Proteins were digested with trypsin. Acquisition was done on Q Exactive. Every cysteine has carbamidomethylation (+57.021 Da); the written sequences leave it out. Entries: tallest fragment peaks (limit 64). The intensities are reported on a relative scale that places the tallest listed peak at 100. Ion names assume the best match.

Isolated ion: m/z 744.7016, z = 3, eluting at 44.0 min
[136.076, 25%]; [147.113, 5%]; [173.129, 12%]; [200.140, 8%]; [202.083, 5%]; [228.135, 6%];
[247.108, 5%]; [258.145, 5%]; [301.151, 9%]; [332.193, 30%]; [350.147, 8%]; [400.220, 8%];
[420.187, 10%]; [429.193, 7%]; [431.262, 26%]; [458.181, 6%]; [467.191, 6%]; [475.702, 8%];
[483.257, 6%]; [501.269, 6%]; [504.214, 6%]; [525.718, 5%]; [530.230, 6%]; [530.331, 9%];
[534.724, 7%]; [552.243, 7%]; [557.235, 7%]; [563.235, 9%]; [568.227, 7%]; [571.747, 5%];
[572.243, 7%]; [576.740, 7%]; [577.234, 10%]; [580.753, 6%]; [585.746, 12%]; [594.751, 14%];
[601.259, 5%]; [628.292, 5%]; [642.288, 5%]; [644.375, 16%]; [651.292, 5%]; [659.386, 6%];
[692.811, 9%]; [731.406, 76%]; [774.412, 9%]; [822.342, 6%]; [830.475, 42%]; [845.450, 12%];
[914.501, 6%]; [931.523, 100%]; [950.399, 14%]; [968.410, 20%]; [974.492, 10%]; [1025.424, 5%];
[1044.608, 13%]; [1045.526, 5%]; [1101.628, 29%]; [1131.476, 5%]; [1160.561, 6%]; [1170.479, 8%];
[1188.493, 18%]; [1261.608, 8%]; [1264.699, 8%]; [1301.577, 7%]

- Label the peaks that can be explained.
  147.113: y1
332.193: y3
431.262: y4
530.331: y5
644.375: y6
731.406: y7
830.475: y8
931.523: y9
1044.608: y10
1101.628: y11
1264.699: y12
968.410: b9
1131.476: b10
1188.493: b11
594.751: b11(2+)
1301.577: b12
651.292: b12(2+)
258.145: y2-17
914.501: y9-17
350.147: b3-18
822.342: b8-18
950.399: b9-18
475.702: b9-18(2+)
557.235: b10-18(2+)
1170.479: b11-18
585.746: b11-18(2+)
642.288: b12-18(2+)
692.811: b13-18(2+)
202.083: int(SN)
301.151: int(VSN)
400.220: int(VSNV)
136.076: immonium Y

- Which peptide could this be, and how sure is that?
  ETHKDDGGQYGITVSNVVGQK (99%)

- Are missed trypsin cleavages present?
  Cleavage was missed after K4, for a total of 1.

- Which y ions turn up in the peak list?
  y1, y3, y4, y5, y6, y7, y8, y9, y10, y11 and y12.

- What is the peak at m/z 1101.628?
  m/z 1101.628 corresponds to y11, i.e. the last 11 residues (GITVSNVVGQK), charge 1+.